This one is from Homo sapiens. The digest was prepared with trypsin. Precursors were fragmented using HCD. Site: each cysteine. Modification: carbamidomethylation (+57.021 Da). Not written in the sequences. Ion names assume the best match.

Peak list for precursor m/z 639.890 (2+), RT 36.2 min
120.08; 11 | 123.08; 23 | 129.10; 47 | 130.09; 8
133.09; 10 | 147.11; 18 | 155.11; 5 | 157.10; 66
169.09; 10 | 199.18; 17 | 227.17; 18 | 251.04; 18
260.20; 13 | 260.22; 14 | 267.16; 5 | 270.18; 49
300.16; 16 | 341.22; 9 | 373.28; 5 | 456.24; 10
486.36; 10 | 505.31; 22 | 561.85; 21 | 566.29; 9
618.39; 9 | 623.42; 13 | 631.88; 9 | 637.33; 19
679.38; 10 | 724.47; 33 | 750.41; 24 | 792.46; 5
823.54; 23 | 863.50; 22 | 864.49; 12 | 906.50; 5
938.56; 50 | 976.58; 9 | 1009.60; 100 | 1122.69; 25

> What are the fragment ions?
147.11 = y1 | 260.20 = y2 | 373.28 = y3 | 486.36 = y4 | 623.42 = y5 | 724.47 = y6 | 823.54 = y7 | 938.56 = y8 | 1009.60 = y9 | 505.31 = y9++ | 1122.69 = y10 | 561.85 = y10++ | 157.10 = b1 | 270.18 = b2 | 341.22 = b3 | 456.24 = b4 | 906.50 = b8 | 130.09 = y1-NH3 | 129.10 = a1 | 199.18 = internal LL-CO | 227.17 = internal LL | 300.16 = internal LAD

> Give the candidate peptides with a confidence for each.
{"[Carbamyl]-LLADVTHLLLK": "firm"}

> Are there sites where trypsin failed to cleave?
No missed sites.

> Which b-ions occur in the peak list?
b1, b2, b3, b4 and b8.

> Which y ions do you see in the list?
y1, y2, y3, y4, y5, y6, y7, y8, y9 and y10.